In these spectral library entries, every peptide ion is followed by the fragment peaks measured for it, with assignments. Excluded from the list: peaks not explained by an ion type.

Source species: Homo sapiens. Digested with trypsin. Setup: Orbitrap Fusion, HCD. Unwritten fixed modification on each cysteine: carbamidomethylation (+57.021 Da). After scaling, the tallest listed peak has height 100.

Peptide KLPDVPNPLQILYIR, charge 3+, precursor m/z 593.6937
805.496;100 [y6] 764.432;93 [b7] 677.437;35 [y5] 564.354;24 [y4] 553.336;19 [b5] 451.268;15 [y3]
1015.635;13 [y8] 212.104;13 [internal PN] 183.150;10 [internal LP-CO] 788.468;10 [y6-NH3] 312.157;9 [internal PDV] 175.120;9 [y1]
918.579;8 [y7] 523.252;7 [internal PDVPN] 747.403;7 [b7-NH3] 213.088;6 [internal PD] 339.204;5 [internal PLQ] 211.145;5 [internal LP]
508.320;5 [y8^2] 974.568;5 [b9] 382.718;5 [b7^2] 288.205;4 [y2] 536.312;4 [b5-NH3] 136.076;4 [imm. Y]
325.699;3 [b6^2] 431.245;3 [b8^2] 242.188;3 [b2] 271.178;3 [y2-NH3] 1226.727;3 [y10] 525.341;3 [a5]
249.161;3 [internal LY-CO] 736.434;3 [a7] 1102.640;3 [b10] 277.157;2 [internal LY] 550.302;2 [internal PNPLQ] 242.150;2 [internal LQ]
535.331;2 [b5-H2O] 499.811;2 [y8-NH3^2] 197.129;2 [internal VP]
Probability: 99%

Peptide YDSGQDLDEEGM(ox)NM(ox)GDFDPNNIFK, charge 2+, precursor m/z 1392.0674
732.407;100 [y6] 1166.552;18 [y10] 847.435;16 [y7] 294.183;15 [y2] 1567.697;14 [y14-CH4SO] 1631.701;13 [y14]
994.506;11 [y8] 388.147;9 [internal DSGQ] 1427.632;9 [y12] 666.239;8 [b6] 894.351;7 [b8] 715.383;7 [y6-NH3]
521.309;7 [y4] 439.232;6 [internal PNNI] 1313.590;6 [y11] 1152.445;6 [b10] 2004.804;6 [y17] 326.147;6 [internal PNN]
779.324;6 [b7] 1696.737;6 [y15-CH4SO] 407.268;6 [y3] 1760.746;6 [y15] 551.211;5 [b5] 648.224;5 [b6-H2O]
1363.633;5 [y12-CH4SO] 1109.539;5 [y9] 1889.781;5 [y16] 1023.399;4 [b9] 1134.431;4 [b10-H2O] 1510.661;4 [y13-CH4SO]
761.310;4 [b7-H2O] 586.299;4 [internal PNNIF] 1249.590;4 [y11-CH4SO] 1005.377;3 [b9-H2O] 273.120;3 [internal SGQ] 876.340;3 [b8-H2O]
751.328;3 [a7] 2051.737;3 [b18] 1872.772;2 [y16-NH3] 830.405;2 [y7-NH3] 366.134;2 [b3]
Probability: 99%